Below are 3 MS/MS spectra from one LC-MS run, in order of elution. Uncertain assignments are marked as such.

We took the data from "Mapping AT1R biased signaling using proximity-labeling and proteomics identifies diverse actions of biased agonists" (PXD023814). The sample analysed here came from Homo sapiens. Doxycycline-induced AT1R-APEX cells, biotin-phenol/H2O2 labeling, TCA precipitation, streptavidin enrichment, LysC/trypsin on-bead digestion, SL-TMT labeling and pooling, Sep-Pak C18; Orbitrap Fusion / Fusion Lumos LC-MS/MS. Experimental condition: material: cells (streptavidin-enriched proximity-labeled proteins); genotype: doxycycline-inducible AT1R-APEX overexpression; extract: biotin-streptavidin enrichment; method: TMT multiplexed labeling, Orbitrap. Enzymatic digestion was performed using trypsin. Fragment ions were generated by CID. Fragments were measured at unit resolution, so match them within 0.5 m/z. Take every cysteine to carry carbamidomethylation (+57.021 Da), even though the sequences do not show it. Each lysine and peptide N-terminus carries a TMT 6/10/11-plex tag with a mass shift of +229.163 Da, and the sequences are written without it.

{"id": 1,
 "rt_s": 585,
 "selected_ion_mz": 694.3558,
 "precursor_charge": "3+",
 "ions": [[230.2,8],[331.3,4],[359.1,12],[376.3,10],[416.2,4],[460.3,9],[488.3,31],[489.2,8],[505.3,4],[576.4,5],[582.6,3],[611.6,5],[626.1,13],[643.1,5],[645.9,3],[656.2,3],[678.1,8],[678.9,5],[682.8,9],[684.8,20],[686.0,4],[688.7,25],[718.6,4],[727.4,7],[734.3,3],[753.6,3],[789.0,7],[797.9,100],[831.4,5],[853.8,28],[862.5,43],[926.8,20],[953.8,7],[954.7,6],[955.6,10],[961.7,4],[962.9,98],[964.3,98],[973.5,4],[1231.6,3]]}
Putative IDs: no confident match

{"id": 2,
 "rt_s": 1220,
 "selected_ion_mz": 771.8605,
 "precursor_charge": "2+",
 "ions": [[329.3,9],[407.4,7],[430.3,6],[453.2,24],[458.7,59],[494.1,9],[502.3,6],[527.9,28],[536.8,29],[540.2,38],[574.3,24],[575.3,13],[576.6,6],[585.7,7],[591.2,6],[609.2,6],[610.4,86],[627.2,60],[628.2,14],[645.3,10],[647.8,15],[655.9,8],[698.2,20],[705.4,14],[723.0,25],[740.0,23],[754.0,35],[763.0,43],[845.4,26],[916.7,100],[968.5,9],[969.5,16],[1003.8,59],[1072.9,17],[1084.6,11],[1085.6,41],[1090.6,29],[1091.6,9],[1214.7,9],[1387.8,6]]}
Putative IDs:
#1 LSSQEAASSFGDD [99%]
PTMs: only the fixed ones | Formula: C61[13C]4H100N15[15N]O27 | Calculated mass: 1541.7048 Da | Intensity explained: 46% | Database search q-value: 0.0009 | Termini: one end was not made by the enzyme
Ion assignments:
b2: 430.3
y4: 453.2
y5: 540.2
y6-H2O: 609.2
y6: 627.2
y6 isotope: 628.2
b4: 645.3
y7: 698.2
parent-H2O^2+: 763.0
b6: 845.4
b7: 916.7
b8: 1003.8
b9: 1090.6
b9 isotope: 1091.6

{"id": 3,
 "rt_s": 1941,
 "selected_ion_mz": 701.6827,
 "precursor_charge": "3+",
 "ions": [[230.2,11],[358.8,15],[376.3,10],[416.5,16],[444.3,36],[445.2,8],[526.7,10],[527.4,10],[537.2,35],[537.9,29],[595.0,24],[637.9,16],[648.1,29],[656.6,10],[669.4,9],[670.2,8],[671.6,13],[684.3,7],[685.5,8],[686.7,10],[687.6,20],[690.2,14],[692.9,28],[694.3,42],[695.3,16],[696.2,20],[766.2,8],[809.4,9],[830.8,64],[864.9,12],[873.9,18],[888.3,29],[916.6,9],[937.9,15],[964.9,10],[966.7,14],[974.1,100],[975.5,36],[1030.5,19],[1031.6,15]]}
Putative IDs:
#1 VDIQTEDLEDGTCK with a sodium ion in place of a proton (+21.982 Da); the site is not settled [90%]
Ion assignments:
y1: 376.3
b2: 444.3
b2 isotope: 445.2
b7^2+ or y7^2+: 526.7
y8^2+: 595.0
b9^2+: 648.1
b4: 685.5
y4: 694.3
y4 isotope: 695.3
y5: 809.4
y12^2+: 830.8
b13^2+: 864.9
y13^2+: 888.3